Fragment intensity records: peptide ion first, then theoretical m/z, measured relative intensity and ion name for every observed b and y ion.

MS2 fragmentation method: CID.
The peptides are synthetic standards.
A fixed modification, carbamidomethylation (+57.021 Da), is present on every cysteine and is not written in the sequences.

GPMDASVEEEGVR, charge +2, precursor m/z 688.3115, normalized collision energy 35
274.187 4 = y2
286.122 4 = b3
331.209 17 = y3
401.149 35 = b4
452.722 9 = y8^2
460.251 22 = y4
472.186 30 = b5
488.241 4 = y9^2
545.754 9 = y10^2
559.218 17 = b6
589.294 39 = y5
611.274 9 = y11^2
658.286 39 = b7
659.801 22 = y12^2
718.337 100 = y6
787.329 9 = b8
817.405 57 = y7
904.437 100 = y8
916.372 9 = b9
975.474 43 = y9
1045.414 13 = b10
1090.501 35 = y10
1201.504 13 = b12
1221.542 9 = y11

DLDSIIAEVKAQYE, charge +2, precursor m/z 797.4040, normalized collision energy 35
311.124 47 = y2
344.145 3 = b3
431.177 7 = b4
439.182 7 = y3
510.219 17 = y4
525.777 2 = y9^2
542.798 5 = b10^2
544.261 21 = b5
578.316 3 = b11^2
582.319 2 = y10^2
638.314 93 = y5
642.346 17 = b12^2
657.345 40 = b6
683.348 9 = y12^2
723.877 90 = b13^2
728.383 28 = b7
737.383 48 = y6
739.891 12 = y13^2
857.425 33 = b8
866.425 47 = y7
937.463 74 = y8
956.494 79 = b9
1050.547 66 = y9
1084.589 14 = b10
1155.626 19 = b11
1163.631 5 = y10
1250.663 3 = y11
1283.684 100 = b12
1446.747 3 = b13

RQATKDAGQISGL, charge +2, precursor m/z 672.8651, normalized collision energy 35
276.155 5 = y3
285.167 9 = b2
350.690 6 = b6^2
356.204 18 = b3
386.209 8 = b7^2
389.239 11 = y4
414.720 5 = b8^2
444.743 2 = y9^2
457.252 36 = b4
478.749 22 = b9^2
495.267 7 = y10^2
517.298 24 = y5
530.785 6 = y11^2
535.291 100 = b10^2
574.320 7 = y6
578.807 53 = b11^2
585.347 41 = b5
594.815 5 = y12^2
607.318 59 = b12^2
645.357 33 = y7
700.374 93 = b6
760.384 6 = y8
771.411 30 = b7
828.432 18 = b8
888.479 8 = y9
956.491 44 = b9
989.526 5 = y10
1060.563 3 = y11
1069.575 10 = b10
1156.607 1 = b11
1188.622 5 = y12

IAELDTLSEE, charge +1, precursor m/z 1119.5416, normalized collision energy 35
364.135 1 = y3
427.255 4 = b4
477.219 1 = y4
542.282 12 = b5
578.267 7 = y5
643.330 36 = b6
693.294 12 = y6
756.414 100 = b7
806.378 11 = y7
843.446 23 = b8
935.420 11 = y8
972.488 77 = b9